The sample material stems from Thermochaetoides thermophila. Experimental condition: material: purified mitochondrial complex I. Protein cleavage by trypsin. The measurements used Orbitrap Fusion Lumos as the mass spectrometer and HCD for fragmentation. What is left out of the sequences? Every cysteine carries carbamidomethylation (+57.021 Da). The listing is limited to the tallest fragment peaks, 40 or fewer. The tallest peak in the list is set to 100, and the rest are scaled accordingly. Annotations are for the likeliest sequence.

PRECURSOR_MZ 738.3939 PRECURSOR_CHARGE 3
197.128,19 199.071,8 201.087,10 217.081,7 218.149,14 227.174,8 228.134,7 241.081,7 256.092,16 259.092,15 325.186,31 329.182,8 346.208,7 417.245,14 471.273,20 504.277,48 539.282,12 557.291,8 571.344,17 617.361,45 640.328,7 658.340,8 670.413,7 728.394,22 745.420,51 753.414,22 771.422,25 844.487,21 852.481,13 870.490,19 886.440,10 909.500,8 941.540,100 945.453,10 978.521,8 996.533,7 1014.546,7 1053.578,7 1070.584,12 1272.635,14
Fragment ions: 941.54 y9+; 745.42 y7+; 504.28 y5+; 617.36 y6+; 325.19 internal PVQ; 771.42 b7+; 728.39 y7-NH3+; 753.41 b7-H2O+; 844.49 y8+; 471.27 y9++; 197.13 internal PV; 870.49 b8+; 259.09 internal EE; 417.25 y4+; 1272.64 b12+; 218.15 y2+; 852.48 b8-H2O+; 1070.58 y10+; 539.28 b5-H2O+; 201.09 b2+; 199.07 internal SE-H2O; 557.29 b5+; 658.34 b6+; 329.18 y3-NH3+; 909.50 b9-H2O+; 640.33 b6-H2O+; 217.08 internal SE; 346.21 y3+; 241.08 internal EE-H2O; 228.13 internal VQ; 1014.55 b10+; 996.53 b10-H2O+
Best match: EAVKETLVGSEEPVQLSAQAK 99%
Modified residues: none
Molecular formula: C95H161N25O35
Calculated mass: 2212.1587 Da
Share of listed intensity explained: 88%
Cleavages seen: 15 of 20
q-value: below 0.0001
From protein: Mitochondrial aspartate-glutamate transporter AGC1 (CTHT_0052990, G0SDU1)
Organism: Chaetomium thermophilum
Measured neutral mass: 2212.160 Da